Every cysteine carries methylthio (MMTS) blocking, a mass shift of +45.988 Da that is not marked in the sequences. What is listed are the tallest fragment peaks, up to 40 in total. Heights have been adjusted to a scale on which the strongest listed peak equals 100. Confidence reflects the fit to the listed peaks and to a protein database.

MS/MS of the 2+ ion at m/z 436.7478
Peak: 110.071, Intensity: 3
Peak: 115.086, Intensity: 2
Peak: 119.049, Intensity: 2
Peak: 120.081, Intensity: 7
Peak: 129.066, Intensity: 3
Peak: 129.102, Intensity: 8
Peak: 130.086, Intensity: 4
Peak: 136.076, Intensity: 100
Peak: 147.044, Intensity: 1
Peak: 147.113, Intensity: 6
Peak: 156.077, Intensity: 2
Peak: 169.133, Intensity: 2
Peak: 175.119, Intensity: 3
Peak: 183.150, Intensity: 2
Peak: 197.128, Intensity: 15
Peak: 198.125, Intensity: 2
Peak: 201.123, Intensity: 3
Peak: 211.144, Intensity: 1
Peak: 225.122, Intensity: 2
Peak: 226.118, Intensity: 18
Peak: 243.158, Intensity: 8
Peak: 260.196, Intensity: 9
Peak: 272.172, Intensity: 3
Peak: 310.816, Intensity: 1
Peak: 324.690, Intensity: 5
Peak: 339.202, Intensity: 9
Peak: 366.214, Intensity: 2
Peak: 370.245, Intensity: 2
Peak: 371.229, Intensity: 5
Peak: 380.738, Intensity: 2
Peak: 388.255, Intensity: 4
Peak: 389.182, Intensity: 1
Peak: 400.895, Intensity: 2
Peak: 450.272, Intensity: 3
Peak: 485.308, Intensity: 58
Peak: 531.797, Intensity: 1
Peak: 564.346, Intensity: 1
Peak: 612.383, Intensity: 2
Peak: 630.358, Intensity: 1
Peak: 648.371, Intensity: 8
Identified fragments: 129.102 [y1-H2O], 130.086 [y1-NH3], 136.076 [imm(Y)], 147.113 [y1], 197.128 [a2], 198.125 [internal PQ-CO], 225.122 [b2], 226.118 [internal PQ], 243.158 [y4^2], 260.196 [y2], 324.690 [y5^2], 339.202 [internal PQL], 370.245 [y3-H2O], 371.229 [y3-NH3], 388.255 [y3], 389.182 [internal YPQ], 485.308 [y4], 648.371 [y5]
Proposed peptides:
#1 [-17.0265]-QIYPQLK, 99%
Mods: cyclisation to pyroglutamate on the N-terminus
Theoretical neutral mass: 871.4804 Da
Precursor error: +0.8 ppm
Intensity explained: 84%
Bonds covered: 5 of 6
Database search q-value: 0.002
Organism: Rattus norvegicus

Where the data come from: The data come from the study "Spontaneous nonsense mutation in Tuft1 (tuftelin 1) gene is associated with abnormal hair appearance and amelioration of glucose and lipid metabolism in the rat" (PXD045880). The specimen is from Rattus norvegicus. Sample details: strain: BXH6 recombinant inbred; material: liver; genotype: Tuft1 nonsense mutant. Digest: trypsin. Precursors were fragmented using HCD; instrument: Orbitrap Exploris 480.